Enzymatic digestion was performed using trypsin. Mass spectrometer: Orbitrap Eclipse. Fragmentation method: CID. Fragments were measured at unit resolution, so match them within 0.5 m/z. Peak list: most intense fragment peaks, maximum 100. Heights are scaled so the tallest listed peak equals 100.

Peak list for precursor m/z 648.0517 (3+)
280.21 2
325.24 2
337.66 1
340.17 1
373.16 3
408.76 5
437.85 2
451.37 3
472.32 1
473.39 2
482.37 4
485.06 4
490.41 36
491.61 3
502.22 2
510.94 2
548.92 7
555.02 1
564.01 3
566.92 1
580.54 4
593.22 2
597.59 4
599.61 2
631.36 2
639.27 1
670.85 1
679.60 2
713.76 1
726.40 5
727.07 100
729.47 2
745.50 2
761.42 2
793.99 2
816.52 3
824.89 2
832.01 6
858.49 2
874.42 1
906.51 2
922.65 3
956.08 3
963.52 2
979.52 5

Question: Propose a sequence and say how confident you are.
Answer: [+304.2071]-ANLAAAFGK[+304.2071]PINF 99%

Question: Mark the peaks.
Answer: {"408.76": "b6²⁺", "482.37": "b7²⁺", "510.94": "b8²⁺", "564.01": "y7²⁺", "727.07": "y11²⁺ or b9²⁺", "816.52": "b6", "832.01": "b11²⁺", "922.65": "y5", "979.52": "y6"}

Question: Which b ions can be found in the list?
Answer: b6, b7, b8 and b11.

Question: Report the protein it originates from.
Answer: Dihydrolipoyl dehydrogenase, mitochondrial (Dld, O08749), residues 497 to 509.

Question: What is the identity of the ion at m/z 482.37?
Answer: Assignment for m/z 482.37: b7²⁺, i.e. the first 7 residues (ANLAAAF), charge 2+.